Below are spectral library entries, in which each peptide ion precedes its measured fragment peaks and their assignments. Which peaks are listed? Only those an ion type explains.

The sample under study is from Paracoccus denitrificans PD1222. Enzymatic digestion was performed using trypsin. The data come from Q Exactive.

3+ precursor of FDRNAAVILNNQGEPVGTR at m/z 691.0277
```text
159.0773  8 (internal GT)
171.1133  5 (internal AV)
175.1191  23 (y1)
227.1755  4 (internal IL)
228.1340  7 (internal LN)
243.1095  7 (internal NQ)
258.1230  5 (b4-H2O++)
265.1587  19 (y5++)
333.1880  27 (y3)
432.2587  6 (y4)
529.3105  100 (y5)
658.3504  6 (y6)
675.3229  23 (b6)
715.3740  86 (y7)
746.3935  17 (a7)
774.3914  76 (b7)
843.4312  19 (y8)
859.4749  15 (a8)
887.4738  53 (b8)
957.4750  17 (y9)
972.5577  6 (a9)
1000.5492  26 (b9)
1054.4888  9 (y10-NH3)
1071.5151  27 (y10)
1114.5991  6 (b10)
1184.5958  6 (y11)
```
Est. probability: 0.99